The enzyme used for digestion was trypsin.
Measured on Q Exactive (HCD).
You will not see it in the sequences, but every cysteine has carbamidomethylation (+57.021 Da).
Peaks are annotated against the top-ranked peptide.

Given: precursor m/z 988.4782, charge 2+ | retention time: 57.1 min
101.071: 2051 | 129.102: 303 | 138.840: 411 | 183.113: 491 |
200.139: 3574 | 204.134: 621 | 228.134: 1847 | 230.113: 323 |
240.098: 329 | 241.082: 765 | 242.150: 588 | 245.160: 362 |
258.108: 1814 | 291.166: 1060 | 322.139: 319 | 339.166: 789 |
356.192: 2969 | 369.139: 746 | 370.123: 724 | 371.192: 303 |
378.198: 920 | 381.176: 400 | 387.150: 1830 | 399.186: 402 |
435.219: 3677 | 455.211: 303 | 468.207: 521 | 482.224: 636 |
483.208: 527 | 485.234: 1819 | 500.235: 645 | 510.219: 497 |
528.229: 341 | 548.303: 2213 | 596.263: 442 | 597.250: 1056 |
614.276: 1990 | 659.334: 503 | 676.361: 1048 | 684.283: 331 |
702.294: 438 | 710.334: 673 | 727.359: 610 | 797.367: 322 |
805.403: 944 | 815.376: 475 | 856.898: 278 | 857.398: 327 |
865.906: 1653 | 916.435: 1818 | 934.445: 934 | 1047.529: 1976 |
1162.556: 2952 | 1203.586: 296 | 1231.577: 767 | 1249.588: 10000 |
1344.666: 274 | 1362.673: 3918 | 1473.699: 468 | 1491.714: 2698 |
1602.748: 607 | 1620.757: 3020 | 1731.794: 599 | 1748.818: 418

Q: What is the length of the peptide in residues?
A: 18 residues.

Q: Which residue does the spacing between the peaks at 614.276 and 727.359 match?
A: The spacing of 113.083 matches leucine or isoleucine (L/I), whose residue mass is 113.084.

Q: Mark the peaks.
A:
| m/z | ion |
|---|---|
| 204.134 | y2 |
| 291.166 | y3 |
| 378.198 | y4 |
| 435.219 | y5 |
| 548.303 | y6 |
| 676.361 | y7 |
| 805.403 | y8 |
| 934.445 | y9 |
| 1047.529 | y10 |
| 1162.556 | y11 |
| 1249.588 | y12 |
| 1362.673 | y13 |
| 1491.714 | y14 |
| 1620.757 | y15 |
| 1748.818 | y16 |
| 228.134 | b2 |
| 356.192 | b3 |
| 485.234 | b4 |
| 614.276 | b5 |
| 727.359 | b6 |
| 129.102 | y1-H2O |
| 659.334 | y7-NH3 |
| 916.435 | y9-H2O |
| 1231.577 | y12-H2O |
| 1344.666 | y13-H2O |
| 1473.699 | y14-H2O |
| 1602.748 | y15-H2O |
| 1731.794 | y16-NH3 |
| 865.906 | y16-H2O++ |
| 339.166 | b3-NH3 |
| 468.207 | b4-NH3 |
| 596.263 | b5-H2O |
| 597.250 | b5-NH3 |
| 710.334 | b6-NH3 |
| 797.367 | b7-NH3 |
| 200.139 | a2 |
| 230.113 | QE-CO internal |
| 240.098 | QE-H2O internal |
| 242.150 | LQ internal |
| 258.108 | QE internal |
| 369.139 | QEE-H2O internal |
| 371.192 | LQE internal |
| 387.150 | QEE internal |
| 500.235 | LQEE internal |
| 101.071 | Imm-Q |

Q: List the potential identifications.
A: NLQEEISDLT[Formyl]EQLGSSGK
Confidence: 90%
Also possible: none close

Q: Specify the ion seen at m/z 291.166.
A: m/z 291.166 = y3; the last 3 residues (SGK), charge 1+.

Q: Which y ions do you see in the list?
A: y2, y3, y4, y5, y6, y7, y8, y9, y10, y11, y12, y13, y14, y15 and y16.

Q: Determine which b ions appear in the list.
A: b2, b3, b4, b5 and b6.

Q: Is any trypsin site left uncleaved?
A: No missed cleavages.